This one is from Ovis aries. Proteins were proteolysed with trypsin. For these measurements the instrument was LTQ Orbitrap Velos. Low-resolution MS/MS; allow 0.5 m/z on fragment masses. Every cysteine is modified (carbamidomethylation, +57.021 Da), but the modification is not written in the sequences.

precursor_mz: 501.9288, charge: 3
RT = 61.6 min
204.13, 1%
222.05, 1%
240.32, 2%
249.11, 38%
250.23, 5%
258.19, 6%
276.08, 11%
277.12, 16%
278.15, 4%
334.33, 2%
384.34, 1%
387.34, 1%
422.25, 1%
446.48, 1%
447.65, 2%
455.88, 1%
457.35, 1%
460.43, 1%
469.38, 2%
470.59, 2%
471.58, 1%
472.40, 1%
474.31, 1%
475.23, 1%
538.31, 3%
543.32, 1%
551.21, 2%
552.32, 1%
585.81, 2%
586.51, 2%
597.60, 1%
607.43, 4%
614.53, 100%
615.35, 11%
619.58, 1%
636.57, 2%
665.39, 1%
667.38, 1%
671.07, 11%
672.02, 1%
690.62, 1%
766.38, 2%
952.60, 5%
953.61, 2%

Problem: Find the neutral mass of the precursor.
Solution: 1502.765 Da, obtained as 3 × (m/z − 1.00728).

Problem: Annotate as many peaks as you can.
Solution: 614.53 is y(10)^2, 249.11 is a(2), 277.12 is b(2), 671.07 is y(11)^2, 276.08 is y(2), 258.19 is y(2)-H2O, 538.31 is y(4), 469.38 is a(4), 585.81 is y(9)^2, 766.38 is y(6)

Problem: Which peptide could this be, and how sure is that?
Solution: YLGYLKVEFDEK
Match confidence: very high, 99%